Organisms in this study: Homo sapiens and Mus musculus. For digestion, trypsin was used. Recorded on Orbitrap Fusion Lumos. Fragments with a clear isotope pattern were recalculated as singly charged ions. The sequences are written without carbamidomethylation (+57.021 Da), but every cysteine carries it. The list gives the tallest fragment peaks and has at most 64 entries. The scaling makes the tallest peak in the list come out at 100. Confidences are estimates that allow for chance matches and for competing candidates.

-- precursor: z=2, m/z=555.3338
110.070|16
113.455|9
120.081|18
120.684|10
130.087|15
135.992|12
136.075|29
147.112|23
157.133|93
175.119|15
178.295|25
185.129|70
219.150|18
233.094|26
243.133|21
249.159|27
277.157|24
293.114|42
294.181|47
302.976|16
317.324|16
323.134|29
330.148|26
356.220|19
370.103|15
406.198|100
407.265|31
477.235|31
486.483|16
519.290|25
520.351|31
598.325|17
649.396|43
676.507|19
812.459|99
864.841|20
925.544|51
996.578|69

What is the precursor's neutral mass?
The calculation (m/z − 1.00728) × 2 returns 1108.653 Da.

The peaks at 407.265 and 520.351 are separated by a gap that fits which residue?
The gap equals 113.086 and corresponds to leucine or isoleucine (L/I), which has a residue mass of 113.084.

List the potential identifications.
IAIYELLFK
Estimated confidence: high, 99%

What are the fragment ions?
  120.08 imm(F)
  130.09 y1-NH3
  136.08 imm(Y)
  147.11 y1
  157.13 a2
  185.13 b2
  243.13 int(EL)
  277.16 y2-NH3
  293.11 int(YE)
  294.18 y2
  356.22 int(ELL)
  406.20 int(IYE)
  407.27 y3
  477.24 int(AIYE)
  520.35 y4
  649.40 y5
  812.46 y6
  925.54 y7
  996.58 y8